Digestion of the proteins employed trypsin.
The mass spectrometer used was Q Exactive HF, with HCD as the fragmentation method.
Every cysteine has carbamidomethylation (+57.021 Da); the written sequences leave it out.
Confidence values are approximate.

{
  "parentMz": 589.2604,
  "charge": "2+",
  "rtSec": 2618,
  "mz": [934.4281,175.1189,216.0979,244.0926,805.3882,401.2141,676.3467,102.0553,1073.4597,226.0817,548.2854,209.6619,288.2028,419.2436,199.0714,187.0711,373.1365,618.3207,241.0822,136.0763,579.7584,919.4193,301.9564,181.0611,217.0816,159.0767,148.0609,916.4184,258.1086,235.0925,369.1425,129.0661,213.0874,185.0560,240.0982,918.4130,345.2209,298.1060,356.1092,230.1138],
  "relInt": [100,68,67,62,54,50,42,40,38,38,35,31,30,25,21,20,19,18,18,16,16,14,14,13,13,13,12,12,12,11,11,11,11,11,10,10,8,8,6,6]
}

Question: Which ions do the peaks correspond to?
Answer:
175.1189,y1+
288.2028,y2+
419.2436,y3+
548.2854,y4+
676.3467,y5+
805.3882,y6+
934.4281,y7+
244.0926,b2+
373.1365,b3+
916.4184,y7-H2O+
226.0817,b2-H2O+
356.1092,b3-NH3+
216.0979,a2+
230.1138,int. EQ-CO
240.0982,int. EQ-H2O
258.1086,int. EQ
102.0553,immonium E

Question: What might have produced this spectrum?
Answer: NEEEQEMLR, 99%